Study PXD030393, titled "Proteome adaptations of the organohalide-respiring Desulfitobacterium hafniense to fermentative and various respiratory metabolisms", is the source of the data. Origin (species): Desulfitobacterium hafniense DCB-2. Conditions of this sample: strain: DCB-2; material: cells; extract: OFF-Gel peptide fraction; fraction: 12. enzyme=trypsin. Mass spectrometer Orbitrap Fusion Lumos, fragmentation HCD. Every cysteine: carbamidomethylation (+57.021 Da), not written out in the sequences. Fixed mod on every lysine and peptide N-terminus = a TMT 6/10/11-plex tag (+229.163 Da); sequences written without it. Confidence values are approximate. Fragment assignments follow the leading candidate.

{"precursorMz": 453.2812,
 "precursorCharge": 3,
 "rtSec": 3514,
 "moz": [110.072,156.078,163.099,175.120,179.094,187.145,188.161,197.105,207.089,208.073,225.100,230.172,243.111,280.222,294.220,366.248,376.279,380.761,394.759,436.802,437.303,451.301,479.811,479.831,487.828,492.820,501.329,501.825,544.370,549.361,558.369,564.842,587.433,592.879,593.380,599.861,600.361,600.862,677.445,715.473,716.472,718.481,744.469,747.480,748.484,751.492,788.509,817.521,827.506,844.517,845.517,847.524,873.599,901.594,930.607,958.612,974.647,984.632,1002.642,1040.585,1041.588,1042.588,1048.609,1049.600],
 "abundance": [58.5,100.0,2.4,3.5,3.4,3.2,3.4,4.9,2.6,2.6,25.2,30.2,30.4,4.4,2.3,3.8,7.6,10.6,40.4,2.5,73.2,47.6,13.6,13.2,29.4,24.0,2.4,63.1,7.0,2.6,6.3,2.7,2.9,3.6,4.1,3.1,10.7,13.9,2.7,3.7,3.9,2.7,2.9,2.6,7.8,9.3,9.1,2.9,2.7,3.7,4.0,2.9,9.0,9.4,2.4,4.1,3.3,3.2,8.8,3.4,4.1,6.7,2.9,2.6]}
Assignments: y1 = 156.078, y2 = 243.111, b1 = 587.433, b1(2+) = 294.220, b3(2+) = 366.248, b4 = 788.509, b4(2+) = 394.759, b5 = 901.594, b5(2+) = 451.301, b6 = 1002.642, b6(2+) = 501.825, b7(2+) = 558.369, y2-H2O = 225.100, b6-H2O = 984.632, b6-H2O(2+) = 492.820, b7-H2O(2+) = 549.361, b8-H2O(2+) = 592.879, a5 = 873.599, a6 = 974.647, immonium H = 110.072, whole tag = 230.172, b8-H2O(2+) M+1 = 593.380
Best match: KSGGITISH
Reliability: confident, 99%
Modifications: only the fixed ones
Calculated monoisotopic mass: 1356.8131 Da
Bonds covered: 7 of 8
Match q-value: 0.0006
Species: Desulfitobacterium hafniense
Observed mass: 1356.822 Da